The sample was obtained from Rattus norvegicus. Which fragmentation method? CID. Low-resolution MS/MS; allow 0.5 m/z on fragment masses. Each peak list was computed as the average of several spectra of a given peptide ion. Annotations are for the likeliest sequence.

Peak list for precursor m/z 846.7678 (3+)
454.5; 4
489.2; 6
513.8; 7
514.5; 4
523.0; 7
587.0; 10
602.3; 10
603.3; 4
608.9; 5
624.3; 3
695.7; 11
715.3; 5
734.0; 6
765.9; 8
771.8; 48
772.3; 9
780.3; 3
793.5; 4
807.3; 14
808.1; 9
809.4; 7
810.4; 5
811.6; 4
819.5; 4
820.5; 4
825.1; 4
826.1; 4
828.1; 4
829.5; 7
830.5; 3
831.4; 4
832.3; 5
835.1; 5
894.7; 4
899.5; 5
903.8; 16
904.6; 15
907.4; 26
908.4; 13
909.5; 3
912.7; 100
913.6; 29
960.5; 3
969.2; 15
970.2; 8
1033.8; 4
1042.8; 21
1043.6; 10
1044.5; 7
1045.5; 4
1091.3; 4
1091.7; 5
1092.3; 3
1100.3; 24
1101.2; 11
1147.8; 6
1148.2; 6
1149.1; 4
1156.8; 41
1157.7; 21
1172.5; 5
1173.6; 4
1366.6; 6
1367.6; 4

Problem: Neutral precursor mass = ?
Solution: 2537.282 Da, calculated as (m/z − 1.00728) × 3.

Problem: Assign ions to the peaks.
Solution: 624.3 -> y(5)+, 907.4 -> y(7)+, 1172.5 -> y(9)+, 587.0 -> y(9)++, 912.7 -> y(15)++, 969.2 -> y(16)++, 1042.8 -> y(17)++, 695.7 -> y(17)+++, 1100.3 -> y(18)++, 1156.8 -> y(19)++, 771.8 -> y(19)+++, 602.3 -> b(5)+, 715.3 -> b(6)+, 1366.6 -> b(12)+, 807.3 -> y(13)++ or b(14)-H2O++, 903.8 -> y(15)-H2O++ or y(15)-NH3++, 603.3 -> b(5)+ M+1, 908.4 -> y(7)+ M+1, 1173.6 -> y(9)+ M+1, 1367.6 -> b(12)+ M+1

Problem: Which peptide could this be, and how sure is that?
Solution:
1. LIIDFIPNHTSDKHPWFQSSR (99%)

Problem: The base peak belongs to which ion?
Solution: m/z 912.7 = y(15)++; the last 15 residues (PNHTSDKHPWFQSSR), charge 2+.

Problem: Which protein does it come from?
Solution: Amino acid transporter heavy chain SLC3A1 (Slc3a1, Q64319), residues 204 to 224.

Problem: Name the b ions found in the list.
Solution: b5, b6 and b12.

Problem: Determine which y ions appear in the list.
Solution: y5, y7, y9, y15, y16, y17, y18 and y19.